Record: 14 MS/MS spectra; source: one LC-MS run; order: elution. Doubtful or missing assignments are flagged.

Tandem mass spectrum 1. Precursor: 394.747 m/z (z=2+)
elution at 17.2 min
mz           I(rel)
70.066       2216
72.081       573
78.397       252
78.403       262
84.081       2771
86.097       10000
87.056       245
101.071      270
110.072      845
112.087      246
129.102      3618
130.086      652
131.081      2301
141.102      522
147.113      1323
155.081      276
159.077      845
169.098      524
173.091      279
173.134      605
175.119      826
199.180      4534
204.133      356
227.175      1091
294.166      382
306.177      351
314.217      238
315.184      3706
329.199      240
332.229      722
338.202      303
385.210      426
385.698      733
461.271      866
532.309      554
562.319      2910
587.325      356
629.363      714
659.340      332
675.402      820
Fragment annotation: 147.113: y_1+; 204.133: y_2+; 332.229: y_3+; 461.271: y_4+; 562.319: y_5+; 675.402: y_6+; 338.202: y_6++; 227.175: b_2+; 129.102: y_1-H2O+; 130.086: y_1-NH3+; 314.217: y_3-H2O+; 329.199: y_6-H2O++; 199.180: a_2+; 84.081: immonium K-NH3; 86.097: immonium L/I
Candidates:
1) LLTEKGK, firm, 99%
Chemical formula: C35H65N9O11; Bond coverage: 6 of 6; Protein: Tyrosine-protein phosphatase non-receptor type 11 (PTPN11, Q06124); Species: Homo sapiens; Measured neutral mass: 787.479 Da

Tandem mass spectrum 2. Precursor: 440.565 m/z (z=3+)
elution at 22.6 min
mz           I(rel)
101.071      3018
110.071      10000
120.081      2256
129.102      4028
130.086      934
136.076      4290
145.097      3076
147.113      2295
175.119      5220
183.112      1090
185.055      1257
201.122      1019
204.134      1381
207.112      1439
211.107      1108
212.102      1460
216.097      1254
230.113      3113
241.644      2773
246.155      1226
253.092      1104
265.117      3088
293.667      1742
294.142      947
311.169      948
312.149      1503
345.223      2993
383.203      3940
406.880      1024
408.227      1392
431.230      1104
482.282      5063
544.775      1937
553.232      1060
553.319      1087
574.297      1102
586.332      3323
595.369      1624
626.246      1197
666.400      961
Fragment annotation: 175.119: y_1+; 246.155: y_2+; 345.223: y_3+; 482.282: y_4+; 241.644: y_4++; 595.369: y_5+; 574.297: y_10++; 383.203: y_10+++; 406.880: y_11+++; 626.246: b_6+; 145.097: a_2+; 110.071: immonium H
Candidates:
1) TAHDSNVLHVAR, firm, 99%
Chemical formula: C55H90N20O18; Bond coverage: 8 of 11; Protein: WD repeat-containing protein 41 (WDR41, Q9HAD4); Species: Homo sapiens; Measured neutral mass: 1318.673 Da

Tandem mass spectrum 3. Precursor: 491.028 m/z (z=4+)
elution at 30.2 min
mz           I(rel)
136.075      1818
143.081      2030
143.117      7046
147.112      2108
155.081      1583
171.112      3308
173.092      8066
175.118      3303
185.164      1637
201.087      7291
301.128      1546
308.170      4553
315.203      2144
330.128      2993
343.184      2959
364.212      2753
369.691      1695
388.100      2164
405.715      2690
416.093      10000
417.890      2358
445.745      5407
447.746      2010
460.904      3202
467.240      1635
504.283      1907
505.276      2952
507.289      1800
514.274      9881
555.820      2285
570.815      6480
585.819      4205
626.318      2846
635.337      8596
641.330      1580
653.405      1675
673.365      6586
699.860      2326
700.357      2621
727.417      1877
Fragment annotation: 175.118: y_1+; 507.289: y_9++; 555.820: y_10++; 369.691: b_6++; 514.274: b_9-H2O++
Candidates:
1) HHHLVNLPPSQTGLVRR, good, 90%
Chemical formula: C86H141N31O22; Bond coverage: 4 of 16; Protein: Insulin receptor substrate 2 (IRS2, Q9Y4H2); Species: Homo sapiens; Measured neutral mass: 1960.083 Da

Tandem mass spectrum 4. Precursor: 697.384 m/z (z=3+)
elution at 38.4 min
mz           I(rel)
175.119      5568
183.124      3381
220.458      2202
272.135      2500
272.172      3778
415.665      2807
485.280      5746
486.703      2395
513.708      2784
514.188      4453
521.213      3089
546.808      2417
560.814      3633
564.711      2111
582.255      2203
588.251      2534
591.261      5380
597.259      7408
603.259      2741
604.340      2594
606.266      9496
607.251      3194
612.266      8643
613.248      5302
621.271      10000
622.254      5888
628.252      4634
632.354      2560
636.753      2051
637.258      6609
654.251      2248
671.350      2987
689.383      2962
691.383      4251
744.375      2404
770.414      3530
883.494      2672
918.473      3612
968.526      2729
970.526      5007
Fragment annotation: 175.119: y_1+; 272.172: y_2+; 671.350: y_6+; 770.414: y_7+; 883.494: y_8+; 970.526: y_9+; 560.814: b_10++; 604.340: b_11++; 691.383: prec-H2O+++
Candidates:
1) KDRLALSQAHSLVQAEAPR, good, 90%
Chemical formula: C89H152N30O28; Bond coverage: 6 of 18; Protein: Mitochondrial import inner membrane translocase subunit Tim29 (TIMM29, Q9BSF4); Species: Homo sapiens; Measured neutral mass: 2089.130 Da

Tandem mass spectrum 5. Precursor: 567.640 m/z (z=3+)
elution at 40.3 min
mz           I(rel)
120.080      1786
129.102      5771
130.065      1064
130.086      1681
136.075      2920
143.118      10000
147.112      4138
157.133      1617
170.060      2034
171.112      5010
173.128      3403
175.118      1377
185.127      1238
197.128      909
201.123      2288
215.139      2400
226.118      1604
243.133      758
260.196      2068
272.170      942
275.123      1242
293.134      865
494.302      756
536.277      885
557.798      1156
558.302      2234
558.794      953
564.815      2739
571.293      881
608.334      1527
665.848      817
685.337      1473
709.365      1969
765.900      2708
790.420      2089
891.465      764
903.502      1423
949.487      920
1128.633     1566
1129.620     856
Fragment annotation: 147.112: y_1+; 260.196: y_2+; 790.420: y_7+; 903.502: y_8+; 1128.633: y_10+; 564.815: y_10++; 608.334: y_11++; 665.848: y_12++; 709.365: y_13++; 765.900: y_14++; 171.112: b_2+; 129.102: y_1-H2O+; 130.086: y_1-NH3+; 143.118: a_2+; 173.128: LS-CO internal; 201.123: LS internal; 215.139: EI-CO internal; 226.118: PQ internal; 243.133: EI internal
Candidates:
1) AVLSDSPQLSEGKEIK, firm, 99%
Chemical formula: C73H125N19O27; Bond coverage: 9 of 15; Protein: HAUS augmin-like complex subunit 6 (HAUS6, Q7Z4H7); Species: Homo sapiens; Measured neutral mass: 1699.898 Da

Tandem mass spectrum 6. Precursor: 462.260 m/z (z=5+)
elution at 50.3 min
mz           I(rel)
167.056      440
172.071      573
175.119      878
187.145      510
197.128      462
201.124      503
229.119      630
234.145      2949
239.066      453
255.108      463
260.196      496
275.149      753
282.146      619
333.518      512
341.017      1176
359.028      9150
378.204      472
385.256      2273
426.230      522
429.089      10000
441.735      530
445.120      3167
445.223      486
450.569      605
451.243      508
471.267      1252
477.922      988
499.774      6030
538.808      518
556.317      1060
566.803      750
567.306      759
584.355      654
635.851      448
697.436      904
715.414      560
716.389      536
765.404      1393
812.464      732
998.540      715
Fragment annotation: 175.119: y_1+; 385.256: y_3+; 538.808: y_9++; 441.735: b_8++; 566.803: b_10++; 378.204: b_10+++; 716.389: b_13++; 477.922: b_13+++; 567.306: b_10++ 13C
Candidates:
1) HAARELFGIHVAEVTYKPLR, good, 90%
Chemical formula: C106H167N31O27; Bond coverage: 6 of 19; Protein: Cytosolic iron-sulfur assembly component 3 (CIAO3, Q9H6Q4); Species: Homo sapiens; Measured neutral mass: 2306.264 Da

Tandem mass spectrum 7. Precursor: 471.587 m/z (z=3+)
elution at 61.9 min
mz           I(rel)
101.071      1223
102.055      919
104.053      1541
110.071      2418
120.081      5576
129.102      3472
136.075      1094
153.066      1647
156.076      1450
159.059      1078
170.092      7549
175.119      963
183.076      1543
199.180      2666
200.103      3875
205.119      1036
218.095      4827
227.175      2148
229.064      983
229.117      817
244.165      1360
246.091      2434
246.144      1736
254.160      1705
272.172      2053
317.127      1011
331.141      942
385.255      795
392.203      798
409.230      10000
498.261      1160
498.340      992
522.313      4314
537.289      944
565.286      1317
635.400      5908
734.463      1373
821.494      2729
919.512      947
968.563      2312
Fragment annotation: 156.076: y_1+; 409.230: y_3+; 205.119: y_3++; 522.313: y_4+; 635.400: y_5+; 734.463: y_6+; 821.494: y_7+; 968.563: y_8+; 246.091: b_2+; 317.127: b_3+; 392.203: y_3-NH3+; 229.064: b_2-NH3+; 218.095: a_2+; 199.180: LL-CO internal; 200.103: AQ internal; 227.175: LL internal; 254.160: PR internal; 331.141: MAQ internal; 101.071: immonium Q; 104.053: immonium M; 110.071: immonium H; 120.081: immonium F
Candidates:
1) NMAQFSVLLPRH, firm, 99%
Chemical formula: C63H101N19O16S; Bond coverage: 9 of 11; Protein: S-methyl-5'-thioadenosine phosphorylase (MTAP, Q13126); Species: Homo sapiens; Measured neutral mass: 1411.739 Da

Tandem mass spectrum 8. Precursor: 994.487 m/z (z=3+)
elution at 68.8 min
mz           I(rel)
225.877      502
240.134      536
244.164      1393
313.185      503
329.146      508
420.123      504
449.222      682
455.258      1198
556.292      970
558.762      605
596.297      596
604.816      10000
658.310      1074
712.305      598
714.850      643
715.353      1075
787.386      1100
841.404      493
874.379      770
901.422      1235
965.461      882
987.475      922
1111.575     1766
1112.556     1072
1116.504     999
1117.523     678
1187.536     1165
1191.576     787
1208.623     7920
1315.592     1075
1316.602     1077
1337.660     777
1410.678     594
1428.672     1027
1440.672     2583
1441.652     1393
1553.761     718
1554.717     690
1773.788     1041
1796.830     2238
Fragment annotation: 244.164: y_2+; 455.258: y_4+; 787.386: y_8+; 901.422: y_9+; 1111.575: y_11+; 556.292: y_11++; 1208.623: y_12+; 604.816: y_12++; 1337.660: y_13+; 1440.672: y_14+; 1553.761: y_15+; 874.379: b_7+; 987.475: b_8+; 1116.504: b_9+; 558.762: b_9++; 1187.536: b_10+; 1315.592: b_11+; 658.310: b_11++; 1428.672: b_12+; 714.850: b_12++; 1191.576: y_12-NH3+; 596.297: y_12-NH3++; 1410.678: b_12-H2O+; 1117.523: b_20-H2O++; 313.185: AQL internal; 329.146: EAQ internal; 715.353: b_12++ 13C; 1316.602: b_11+ 13C
Candidates:
1) FEKPENEIEAQLICEPPINGSSTPNPK, firm, 99%
Chemical formula: C130H205N33O45S; Bond coverage: 14 of 26; Protein: Protein NEDD1 (NEDD1, Q8NHV4); Species: Homo sapiens; Measured neutral mass: 2980.439 Da

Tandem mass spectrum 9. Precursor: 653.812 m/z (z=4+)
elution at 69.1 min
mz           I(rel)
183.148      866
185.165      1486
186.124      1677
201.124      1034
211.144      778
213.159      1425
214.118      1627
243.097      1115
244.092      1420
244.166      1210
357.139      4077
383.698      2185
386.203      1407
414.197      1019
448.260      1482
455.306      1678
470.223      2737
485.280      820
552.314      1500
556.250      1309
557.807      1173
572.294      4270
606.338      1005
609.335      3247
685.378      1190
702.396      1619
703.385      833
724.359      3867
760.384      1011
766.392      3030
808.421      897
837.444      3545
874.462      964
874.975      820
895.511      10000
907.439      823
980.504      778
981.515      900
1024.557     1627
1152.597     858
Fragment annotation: 556.250: y_4+; 766.392: y_6+; 383.698: y_6++; 702.396: y_6-CH4SO+
Candidates:
1) GGFHEDQWEKEFEKVPLFM(+15.99)SR, tentative, 60%
Measured neutral mass: 2611.219 Da

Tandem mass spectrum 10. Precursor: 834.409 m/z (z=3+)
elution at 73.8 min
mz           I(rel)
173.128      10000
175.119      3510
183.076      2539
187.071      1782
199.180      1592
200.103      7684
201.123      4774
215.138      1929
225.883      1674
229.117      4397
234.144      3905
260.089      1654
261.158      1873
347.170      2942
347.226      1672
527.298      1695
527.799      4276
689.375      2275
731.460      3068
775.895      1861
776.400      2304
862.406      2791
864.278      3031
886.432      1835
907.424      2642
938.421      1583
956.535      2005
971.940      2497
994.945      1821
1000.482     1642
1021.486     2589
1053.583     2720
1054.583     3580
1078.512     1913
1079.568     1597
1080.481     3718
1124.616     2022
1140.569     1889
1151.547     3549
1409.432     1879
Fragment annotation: 175.119: y_1+; 907.424: y_14++; 971.940: y_15++; 1021.486: y_16++; 1151.547: y_18++; 200.103: b_2+; 347.170: b_3+; 183.076: b_2-NH3+
Candidates:
1) AQFLVEFESQNKEFLMEQQR, good, 90%
Chemical formula: C111H169N29O35S; Bond coverage: 6 of 19; Protein: DNA excision repair protein ERCC-6-like (ERCC6L, Q2NKX8); Species: Homo sapiens; Measured neutral mass: 2500.205 Da

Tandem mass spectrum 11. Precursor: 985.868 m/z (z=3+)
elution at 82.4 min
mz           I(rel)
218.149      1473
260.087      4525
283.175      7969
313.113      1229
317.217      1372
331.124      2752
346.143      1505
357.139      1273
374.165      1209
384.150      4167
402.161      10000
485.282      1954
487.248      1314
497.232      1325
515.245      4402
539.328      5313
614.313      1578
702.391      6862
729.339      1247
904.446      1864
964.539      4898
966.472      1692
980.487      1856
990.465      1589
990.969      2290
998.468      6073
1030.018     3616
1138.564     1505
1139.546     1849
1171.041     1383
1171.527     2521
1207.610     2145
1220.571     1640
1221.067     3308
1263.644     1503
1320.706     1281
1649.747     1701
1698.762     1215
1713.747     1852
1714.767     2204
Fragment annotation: 218.149: y_2+; 317.217: y_3+; 980.487: b_17++; 1030.018: b_18++; 1263.644: b_23++; 964.539: prec-CH4SO+++
Candidates:
1) RAFSEADM(+15.99)ERPLQELGLVPSAVLIVAK, tentative, 60%
Measured neutral mass: 2954.582 Da
Further peaks fit a co-eluting peptide: SGDAAIVDMVPGKPM(+15.99)CVESFSDYPPLGR (3+), giving 260.087: b_3+; 331.124: b_4+; 402.161: b_5+; 515.245: b_6+; 539.328: y_5+; 614.313: b_7+; 702.391: y_6+; 729.339: b_8+; 904.446: y_8+; 1713.747: y_15+

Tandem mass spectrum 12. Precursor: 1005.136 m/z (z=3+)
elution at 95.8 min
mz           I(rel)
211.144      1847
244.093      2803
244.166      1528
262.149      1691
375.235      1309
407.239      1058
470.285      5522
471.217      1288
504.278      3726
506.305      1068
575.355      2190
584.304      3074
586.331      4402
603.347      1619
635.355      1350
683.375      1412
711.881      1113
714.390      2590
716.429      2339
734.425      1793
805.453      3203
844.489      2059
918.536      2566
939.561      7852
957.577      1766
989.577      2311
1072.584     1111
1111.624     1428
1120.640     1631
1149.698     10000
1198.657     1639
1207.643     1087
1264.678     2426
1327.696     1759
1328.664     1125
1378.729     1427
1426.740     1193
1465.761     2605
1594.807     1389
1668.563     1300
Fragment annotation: 939.561: y_9+; 470.285: y_9++; 1149.698: y_11+; 575.355: y_11++; 635.355: PLPNVN internal
Candidates:
1) TMLEDLGM(+15.99)DDEGDDDPVPLPNVNAAILK, speculative, 30%
2) TM(+15.99)LEDLGMDDEGDDDPVPLPNVNAAILK, speculative, 30%
Localization is not certain.
Measured neutral mass: 3012.386 Da

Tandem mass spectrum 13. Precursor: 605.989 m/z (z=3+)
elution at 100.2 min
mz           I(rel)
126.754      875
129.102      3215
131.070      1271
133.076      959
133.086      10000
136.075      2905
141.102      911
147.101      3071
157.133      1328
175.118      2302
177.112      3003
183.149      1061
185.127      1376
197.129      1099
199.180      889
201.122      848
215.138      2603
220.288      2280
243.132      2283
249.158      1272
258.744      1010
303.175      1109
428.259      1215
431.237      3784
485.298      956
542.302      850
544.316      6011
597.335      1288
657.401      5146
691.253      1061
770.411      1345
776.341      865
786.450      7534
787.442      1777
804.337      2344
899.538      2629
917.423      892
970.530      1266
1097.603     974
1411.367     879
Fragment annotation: 175.118: y_1+; 303.175: y_2+; 431.237: y_3+; 544.316: y_4+; 657.401: y_5+; 786.450: y_6+; 899.538: y_7+; 215.138: b_2+; 691.253: b_6+; 804.337: b_7+; 917.423: b_8+; 197.129: b_2-H2O+; 776.341: a_7+; 243.132: IE internal
Candidates:
1) LTEECDLLIEIIQQR, firm, 99%
Chemical formula: C78H134N20O27S; Bond coverage: 10 of 14; Protein: E3 ubiquitin-protein ligase Midline-1 (MID1, O15344); Species: Homo sapiens; Measured neutral mass: 1814.945 Da

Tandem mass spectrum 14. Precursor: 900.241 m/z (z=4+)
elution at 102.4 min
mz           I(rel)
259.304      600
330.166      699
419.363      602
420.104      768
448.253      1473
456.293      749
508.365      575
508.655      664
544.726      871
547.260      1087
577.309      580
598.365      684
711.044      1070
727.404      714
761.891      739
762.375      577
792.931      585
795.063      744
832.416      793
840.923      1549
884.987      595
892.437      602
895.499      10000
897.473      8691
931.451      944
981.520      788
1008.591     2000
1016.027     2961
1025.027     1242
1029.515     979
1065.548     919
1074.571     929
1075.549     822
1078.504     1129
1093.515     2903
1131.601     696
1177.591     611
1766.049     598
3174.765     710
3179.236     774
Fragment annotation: 598.365: y_6+; 727.404: y_7+; 895.499: y_9+; 448.253: y_9++; 1008.591: y_10+; 456.293: b_4+; 761.891: b_14++; 840.923: b_16++; 897.473: b_17++; 981.520: b_19++; 1025.027: b_20++; 1074.571: b_21++; 832.416: b_16-NH3++; 1016.027: b_20-H2O++; 1065.548: b_21-H2O++; 330.166: SLE internal
Candidates:
1) VSLRDSSLEADHVISAIPASVLSELLPAEAAPLAR, good, 90%
Chemical formula: C158H265N43O52; Bond coverage: 11 of 34; Protein: Protoporphyrinogen oxidase (PPOX, P50336); Species: Homo sapiens; Measured neutral mass: 3596.935 Da

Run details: The analysed material came from Homo sapiens. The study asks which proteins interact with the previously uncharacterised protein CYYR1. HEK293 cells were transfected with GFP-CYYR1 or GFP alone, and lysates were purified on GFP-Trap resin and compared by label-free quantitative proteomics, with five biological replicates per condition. Experimental condition: strain: HEK293; material: cell lysate; extract: GFP-Trap affinity pull-down. The digest was prepared with trypsin. Fragmentation was carried out by HCD, with Q Exactive HF-X as the instrument.